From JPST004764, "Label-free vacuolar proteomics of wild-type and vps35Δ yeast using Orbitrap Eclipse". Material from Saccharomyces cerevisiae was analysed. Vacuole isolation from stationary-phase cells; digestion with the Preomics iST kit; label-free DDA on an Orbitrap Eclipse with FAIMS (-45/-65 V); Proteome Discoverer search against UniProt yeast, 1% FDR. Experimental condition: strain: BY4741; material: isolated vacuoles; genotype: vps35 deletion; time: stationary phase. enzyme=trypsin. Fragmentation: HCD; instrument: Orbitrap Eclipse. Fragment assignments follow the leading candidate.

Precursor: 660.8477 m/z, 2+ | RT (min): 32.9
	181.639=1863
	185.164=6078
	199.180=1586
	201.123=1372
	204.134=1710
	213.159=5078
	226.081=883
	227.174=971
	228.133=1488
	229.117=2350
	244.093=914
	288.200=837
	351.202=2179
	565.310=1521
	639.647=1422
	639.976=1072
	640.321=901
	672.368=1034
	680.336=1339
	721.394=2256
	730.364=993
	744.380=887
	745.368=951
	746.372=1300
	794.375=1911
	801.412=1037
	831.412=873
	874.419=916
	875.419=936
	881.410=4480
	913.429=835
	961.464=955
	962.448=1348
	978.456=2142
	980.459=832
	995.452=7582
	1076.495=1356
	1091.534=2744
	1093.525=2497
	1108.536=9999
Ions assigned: 288.20 -> y2; 565.31 -> y4; 680.34 -> y5; 794.38 -> y6; 881.41 -> y7; 995.45 -> y8; 1108.54 -> y9; 213.16 -> b2; 185.16 -> a2; 199.18 -> internal IL-CO; 227.17 -> internal IL; 228.13 -> internal LN
Leading candidate: VILNSNDYNLR 99%
Molecular formula: C57H93N17O19; Calculated monoisotopic mass: 1319.6834 Da; Mass error: -1.9 ppm; Explained intensity: 53%; Bonds covered: 7 of 10; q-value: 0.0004; Protein's organism: Saccharomyces cerevisiae; Measured neutral mass: 1319.681 Da; Stretches of unproven order: V1-I2, Y8-N9, L10-R11